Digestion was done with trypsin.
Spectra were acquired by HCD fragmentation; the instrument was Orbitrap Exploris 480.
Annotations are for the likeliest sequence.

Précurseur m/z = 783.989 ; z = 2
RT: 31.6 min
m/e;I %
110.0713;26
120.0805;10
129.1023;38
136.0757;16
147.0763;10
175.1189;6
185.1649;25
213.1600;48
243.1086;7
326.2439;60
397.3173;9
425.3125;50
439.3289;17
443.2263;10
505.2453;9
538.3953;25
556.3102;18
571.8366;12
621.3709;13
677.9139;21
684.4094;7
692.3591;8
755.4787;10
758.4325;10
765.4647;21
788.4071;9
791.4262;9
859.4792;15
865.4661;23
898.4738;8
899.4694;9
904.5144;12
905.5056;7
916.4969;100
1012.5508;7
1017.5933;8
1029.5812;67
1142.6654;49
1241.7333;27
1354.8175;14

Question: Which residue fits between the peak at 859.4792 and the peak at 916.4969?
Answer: They sit 57.0177 apart, and that matches glycine (G) (residue mass 57.0215).

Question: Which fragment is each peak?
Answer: y7 758.4325, y8 +T 859.4792, y9 +G 916.4969, y10 +L 1029.5812, y11 +L 1142.6654, y11^2 571.8366, y12 +V 1241.7333, y12^2 621.3709, y13 +I 1354.8175, y13^2 677.9139, b2 +VI 213.1600, b3 +I 326.2439, b4 +V 425.3125, b5 +L 538.3953, y1-H2O 129.1023, y9-NH3 899.4694, y10-NH3 1012.5508, a2 185.1649, a4 397.3173, internal IIVL 439.3289, internal TNNL 443.2263

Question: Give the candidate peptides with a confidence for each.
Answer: VIIVLLGTNNLGGRK (99%)
Probably mixed in: YTNGLILVTGSVGSGK [z=2] - y8 692.3591, y9 791.4262, y10 904.5144, y11 1017.5933